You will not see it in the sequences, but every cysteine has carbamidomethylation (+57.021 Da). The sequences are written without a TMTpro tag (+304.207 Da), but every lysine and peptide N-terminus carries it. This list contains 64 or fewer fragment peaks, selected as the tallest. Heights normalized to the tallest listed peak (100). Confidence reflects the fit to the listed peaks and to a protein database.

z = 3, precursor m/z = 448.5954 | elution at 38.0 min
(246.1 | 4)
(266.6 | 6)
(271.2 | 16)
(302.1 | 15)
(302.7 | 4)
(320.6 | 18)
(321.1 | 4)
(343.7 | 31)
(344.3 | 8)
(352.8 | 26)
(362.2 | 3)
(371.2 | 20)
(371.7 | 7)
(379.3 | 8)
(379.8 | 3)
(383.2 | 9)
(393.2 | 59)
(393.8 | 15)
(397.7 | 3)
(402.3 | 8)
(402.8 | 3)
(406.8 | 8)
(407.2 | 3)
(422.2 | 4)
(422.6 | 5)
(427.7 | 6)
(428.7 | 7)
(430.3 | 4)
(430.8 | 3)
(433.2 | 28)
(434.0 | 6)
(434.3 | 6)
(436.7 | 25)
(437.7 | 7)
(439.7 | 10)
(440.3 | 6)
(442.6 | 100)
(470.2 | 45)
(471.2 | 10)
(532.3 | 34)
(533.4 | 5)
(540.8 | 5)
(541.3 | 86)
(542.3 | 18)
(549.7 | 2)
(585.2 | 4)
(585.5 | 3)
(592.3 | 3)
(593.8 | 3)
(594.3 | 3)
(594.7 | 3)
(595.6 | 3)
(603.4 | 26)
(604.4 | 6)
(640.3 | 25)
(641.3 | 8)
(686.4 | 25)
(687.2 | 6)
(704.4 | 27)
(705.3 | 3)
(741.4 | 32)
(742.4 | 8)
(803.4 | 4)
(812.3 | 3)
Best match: QVATVASHAR, confident, 99%
Mods: only the fixed ones
Monoisotopic mass: 1342.7642 Da
Matched intensity: 73%
Bonds covered: 8 of 9
Protein: Putative peptidase (KY5_5229c, A0A291QFF3)
Position in protein: 455-464
Measured neutral mass: 1342.764 Da
Identified fragments: 246.1 [y2] | 271.2 [y5++] | 302.1 [b3++] | 320.6 [y6++] | 371.2 [y7++] | 383.2 [y3] | 393.2 [b5-H2O++] | 402.3 [b5++] | 406.8 [y8++] | 433.2 [b1] | 442.6 [precursor-H2O+++] | 470.2 [y4] | 471.2 [y4 iso1] | 532.3 [b2] | 533.4 [b2 iso1] | 541.3 [y5] | 542.3 [y5 iso1] | 603.4 [b3] | 604.4 [b3 iso1] | 640.3 [y6] | 641.3 [y6 iso1] | 686.4 [b4-H2O] | 687.2 [b4-H2O iso1] | 704.4 [b4] | 705.3 [b4 iso1] | 741.4 [y7] | 742.4 [y7 iso1] | 803.4 [b5] | 812.3 [y8]

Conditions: The sample was obtained from Streptomyces formicae. The sample: material: whole-cell biomass; medium: SFM agar; time: 5 days growth. Protease: trypsin. Fragmentation: CID; instrument: Orbitrap Eclipse. Fragment tolerance: 0.5 m/z.